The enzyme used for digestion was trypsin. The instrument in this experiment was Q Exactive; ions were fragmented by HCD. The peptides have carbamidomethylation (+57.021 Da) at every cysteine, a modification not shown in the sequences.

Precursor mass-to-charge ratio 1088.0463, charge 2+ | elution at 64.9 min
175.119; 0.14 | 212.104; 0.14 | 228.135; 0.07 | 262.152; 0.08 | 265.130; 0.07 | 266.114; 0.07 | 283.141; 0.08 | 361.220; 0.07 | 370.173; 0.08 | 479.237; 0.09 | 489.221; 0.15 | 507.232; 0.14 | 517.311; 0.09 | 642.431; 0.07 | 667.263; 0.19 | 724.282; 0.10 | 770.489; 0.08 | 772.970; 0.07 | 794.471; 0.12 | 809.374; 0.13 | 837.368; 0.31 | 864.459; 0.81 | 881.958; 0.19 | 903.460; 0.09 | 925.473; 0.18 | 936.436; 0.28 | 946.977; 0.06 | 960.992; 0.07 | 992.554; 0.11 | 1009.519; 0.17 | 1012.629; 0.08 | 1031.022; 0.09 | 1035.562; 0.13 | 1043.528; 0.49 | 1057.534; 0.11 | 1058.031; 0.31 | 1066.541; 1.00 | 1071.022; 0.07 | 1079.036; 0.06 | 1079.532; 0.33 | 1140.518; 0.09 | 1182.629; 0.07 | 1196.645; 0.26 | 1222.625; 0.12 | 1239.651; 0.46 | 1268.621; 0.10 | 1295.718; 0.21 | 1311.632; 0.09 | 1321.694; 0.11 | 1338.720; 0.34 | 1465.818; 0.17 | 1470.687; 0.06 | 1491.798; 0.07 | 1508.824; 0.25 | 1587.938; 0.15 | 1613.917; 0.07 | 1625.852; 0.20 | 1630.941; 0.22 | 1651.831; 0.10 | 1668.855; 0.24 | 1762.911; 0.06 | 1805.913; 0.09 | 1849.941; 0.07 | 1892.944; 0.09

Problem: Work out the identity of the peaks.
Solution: 175.119 [y1]; 212.104 [b2]; 262.152 [y2]; 265.130 [b3-H2O]; 266.114 [b3-NH3]; 283.141 [b3]; 361.220 [y3]; 370.173 [b4]; 479.237 [a5]; 489.221 [b5-H2O]; 507.232 [b5]; 517.311 [y5]; 667.263 [b6]; 724.282 [b7]; 809.374 [a8]; 837.368 [b8]; 864.459 [y8]; 903.460 [y16²⁺]; 936.436 [b9]; 946.977 [y17²⁺]; 1031.022 [y19²⁺]; 1035.562 [y9]; 1079.036 [precursor-H2O²⁺]; 1079.532 [precursor-NH3²⁺]; 1140.518 [b11]; 1182.629 [y10]; 1222.625 [y11-NH3]; 1239.651 [y11]; 1311.632 [b12]; 1321.694 [y12-NH3]; 1338.720 [y12]; 1491.798 [y14-NH3]; 1508.824 [y14]; 1651.831 [y15-NH3]; 1668.855 [y15]; 1805.913 [y16]; 1892.944 [y17]

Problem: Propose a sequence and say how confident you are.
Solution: NPASHCGIVGFK[+43.0058]PSYGVVSR (90%)

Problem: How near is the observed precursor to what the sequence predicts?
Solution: Theoretical m/z 1088.0418; mass error +4.1 ppm.